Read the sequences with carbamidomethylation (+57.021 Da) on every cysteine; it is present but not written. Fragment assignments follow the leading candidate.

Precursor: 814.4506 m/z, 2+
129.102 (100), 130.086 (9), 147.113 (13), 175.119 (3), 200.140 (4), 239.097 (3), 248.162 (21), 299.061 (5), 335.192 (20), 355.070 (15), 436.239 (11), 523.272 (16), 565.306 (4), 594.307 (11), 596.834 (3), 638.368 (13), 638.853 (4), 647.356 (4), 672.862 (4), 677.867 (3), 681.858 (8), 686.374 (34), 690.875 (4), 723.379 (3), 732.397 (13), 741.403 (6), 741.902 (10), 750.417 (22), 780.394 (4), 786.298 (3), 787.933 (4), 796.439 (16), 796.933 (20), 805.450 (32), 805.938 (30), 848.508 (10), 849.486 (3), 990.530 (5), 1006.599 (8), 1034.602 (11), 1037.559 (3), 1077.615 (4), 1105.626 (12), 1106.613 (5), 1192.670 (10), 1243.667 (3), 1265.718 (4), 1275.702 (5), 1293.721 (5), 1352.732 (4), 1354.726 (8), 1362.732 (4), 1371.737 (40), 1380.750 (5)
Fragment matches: 147.11: y1 +K, 248.16: y2 +T, 335.19: y3 +S, 436.24: y4 +T, 523.27: y5 +S, 594.31: y6 +A, 780.39: y7 +W, 990.53: y9 +PL, 1371.74: y12 +PQR, 686.37: y12++, 750.42: y13++ +K, 638.37: b6, 848.51: b8 +PL, 1034.60: b9 +W, 1105.63: b10 +A, 1192.67: b11 +S, 596.83: b11++, 1293.72: b12 +T, 647.36: b12++, 1380.75: b13 +S, 690.88: b13++, 741.40: b14++ +T, 129.10: y1-H2O, 130.09: y1-NH3, 565.31: y10-NH3++, 1354.73: y12-NH3, 677.87: y12-NH3++, 741.90: y13-NH3++, 1275.70: b12-H2O, 638.85: b12-NH3++, 1362.73: b13-H2O, 681.86: b13-H2O++, 732.40: b14-H2O++, 1006.60: a9, 1265.72: a12, 805.45: precursor-H2O++, 805.94: precursor-NH3++, 200.14: AK internal
Possible peptides:
#1 GAKPQRPLWASTSTK, 99%
Mods: none
Calculated mass: 1626.8842 Da
Mass error: +1.5 ppm
Explained intensity: 84%
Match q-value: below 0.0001
From protein: Transaldolase (tal, Q0RH18)
Protein positions: 258-272

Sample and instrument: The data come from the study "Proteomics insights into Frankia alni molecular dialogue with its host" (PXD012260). The specimen is from Frankia alni ACN14a. Experimental condition: strain: ACN14a. The digesting enzyme was trypsin. The peptides were measured on Q Exactive.